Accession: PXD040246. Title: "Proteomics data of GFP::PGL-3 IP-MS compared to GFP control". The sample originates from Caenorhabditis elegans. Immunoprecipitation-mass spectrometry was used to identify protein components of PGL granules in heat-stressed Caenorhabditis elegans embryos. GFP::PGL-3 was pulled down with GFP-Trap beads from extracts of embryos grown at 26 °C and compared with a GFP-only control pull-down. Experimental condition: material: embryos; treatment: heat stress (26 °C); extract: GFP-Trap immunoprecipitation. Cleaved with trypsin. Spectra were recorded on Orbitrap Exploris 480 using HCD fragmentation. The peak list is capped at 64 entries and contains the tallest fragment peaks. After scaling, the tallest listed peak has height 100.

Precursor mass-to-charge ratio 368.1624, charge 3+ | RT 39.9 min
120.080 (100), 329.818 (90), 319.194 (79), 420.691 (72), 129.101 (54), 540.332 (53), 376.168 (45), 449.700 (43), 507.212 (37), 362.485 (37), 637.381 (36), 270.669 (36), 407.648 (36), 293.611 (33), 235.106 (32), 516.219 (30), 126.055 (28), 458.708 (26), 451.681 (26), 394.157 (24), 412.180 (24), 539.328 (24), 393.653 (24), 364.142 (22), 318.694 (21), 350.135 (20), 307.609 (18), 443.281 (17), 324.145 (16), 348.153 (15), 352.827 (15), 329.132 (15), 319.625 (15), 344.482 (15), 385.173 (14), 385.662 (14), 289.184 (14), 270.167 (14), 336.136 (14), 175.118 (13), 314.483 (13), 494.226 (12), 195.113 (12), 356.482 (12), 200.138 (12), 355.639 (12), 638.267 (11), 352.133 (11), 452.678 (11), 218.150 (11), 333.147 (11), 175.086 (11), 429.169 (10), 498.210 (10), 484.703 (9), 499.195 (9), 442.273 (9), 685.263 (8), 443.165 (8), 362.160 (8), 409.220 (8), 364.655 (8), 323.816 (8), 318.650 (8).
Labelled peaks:
| m/z | ion |
|---|---|
| 120.080 | Imm-F |
| 200.138 | y2-18 |
| 218.150 | y2 |
| 235.106 | a2 |
| 289.184 | y3 |
| 319.625 | y6-18^2+ |
| 329.818 | y9^3+ |
| 355.639 | y7-17^2+ |
| 362.160 | parent-18^3+ |
| 362.485 | parent-17^3+ |
| 412.180 | y8-17^2+ |
| 420.691 | y8^2+ |
| 494.226 | y9^2+ |
| 498.210 | b9-18^2+ |
| 507.212 | b9^2+ |
| 685.263 | b6 |
Ranking:
* DFLAEAEAKA, carrying a calcium ion in place of two protons (+37.947 Da) at an undetermined site 0.90